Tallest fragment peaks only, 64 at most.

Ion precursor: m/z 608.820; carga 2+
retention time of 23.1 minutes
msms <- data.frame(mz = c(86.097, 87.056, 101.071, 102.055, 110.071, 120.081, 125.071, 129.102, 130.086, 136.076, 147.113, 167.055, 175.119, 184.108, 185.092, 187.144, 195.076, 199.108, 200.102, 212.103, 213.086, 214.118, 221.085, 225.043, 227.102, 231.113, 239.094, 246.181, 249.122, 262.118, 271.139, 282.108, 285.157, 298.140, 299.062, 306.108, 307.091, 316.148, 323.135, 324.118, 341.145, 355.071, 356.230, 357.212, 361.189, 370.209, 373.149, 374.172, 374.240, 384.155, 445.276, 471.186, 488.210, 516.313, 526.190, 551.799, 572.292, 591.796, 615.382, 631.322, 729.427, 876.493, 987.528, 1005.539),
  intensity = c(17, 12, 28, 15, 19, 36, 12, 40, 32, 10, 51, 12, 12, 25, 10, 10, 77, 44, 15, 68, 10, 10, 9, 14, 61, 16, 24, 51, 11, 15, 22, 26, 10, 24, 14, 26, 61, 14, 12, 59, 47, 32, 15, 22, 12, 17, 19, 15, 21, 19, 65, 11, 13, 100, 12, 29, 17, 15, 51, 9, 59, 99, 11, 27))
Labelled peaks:
y1 +K 147.113
y2 +V 246.181
y3 +Q 374.240
y4 +A 445.276
y5 +A 516.313
y6 +V 615.382
y7 +N 729.427
y8 +F 876.493
y9 +E 1005.539
y10²⁺ +P 551.799
b2 +NP 212.103
b3 +E 341.145
b4 +F 488.210
y1-H2O 129.102
y1-NH3 130.086
y3-H2O 356.230
y3-NH3 357.212
y9-H2O 987.528
b2-NH3 195.076
b3-H2O 323.135
b3-NH3 324.118
b4-NH3 471.186
a1 87.056
a2 184.108
int. PE-CO 199.108
int. AQ 200.102
int. NV 214.118
int. PE 227.102
int. FN 262.118
int. AAQ 271.139
int. NVA 285.157
int. FNV 361.189
int. VAAQ 370.209
int. PEF 374.172
imm Q 101.071
imm E 102.055
imm F 120.081
Best match: NPEFNVAAQVK
Posterior probability: 0.99
Mods: none
Formula: C54H85N15O17
Monoisotopic mass: 1215.6248 Da
Matched intensity: 73%
Bonds covered: 10 of 10
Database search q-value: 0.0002
Protein match: Imaginal disk growth factor 6 (Idgf6, Q23997)
Species: Drosophila melanogaster

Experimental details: The sample is from Drosophila melanogaster. Sample details: material: larval hemolymph; genotype: fat body Mgat2-V5-TurboID (Golgi-targeted); treatment: wing disc ablation. Peptides were produced with trypsin as the protease. The instrument in this experiment was Q Exactive; ions were fragmented by HCD.